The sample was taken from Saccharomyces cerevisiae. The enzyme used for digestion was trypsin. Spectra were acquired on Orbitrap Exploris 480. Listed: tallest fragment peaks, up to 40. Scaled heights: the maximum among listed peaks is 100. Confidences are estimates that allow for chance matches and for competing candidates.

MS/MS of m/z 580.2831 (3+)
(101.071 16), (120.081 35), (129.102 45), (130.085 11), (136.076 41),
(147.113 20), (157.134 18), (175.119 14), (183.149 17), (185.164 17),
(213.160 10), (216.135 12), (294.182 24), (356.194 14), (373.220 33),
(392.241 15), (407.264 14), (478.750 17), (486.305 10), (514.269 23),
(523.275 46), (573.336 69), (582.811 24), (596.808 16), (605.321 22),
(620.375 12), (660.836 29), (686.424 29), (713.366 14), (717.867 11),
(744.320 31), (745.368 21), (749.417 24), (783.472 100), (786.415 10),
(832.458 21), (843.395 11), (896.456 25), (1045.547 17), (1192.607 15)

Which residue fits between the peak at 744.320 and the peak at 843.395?
Difference 99.075, in line with valine (V) (residue mass 99.068).

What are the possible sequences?
SKYDSYVM[Oxidation]ENVLFK (high)

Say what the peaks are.
120.081 [immonium F]; 129.102 [y1-H2O]; 130.085 [y1-NH3]; 136.076 [immonium Y]; 147.113 [y1]; 216.135 [b2]; 294.182 [y2]; 407.264 [y3]; 620.375 [y5]; 744.320 [b6]; 749.417 [y6]; 832.458 [y7-CH4SO]; 843.395 [b7]; 896.456 [y7]

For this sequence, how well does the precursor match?
A theoretical m/z of 580.2834 puts the error at -0.5 ppm.

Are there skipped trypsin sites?
1, namely after K2.

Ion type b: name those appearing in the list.
b2, b6 and b7.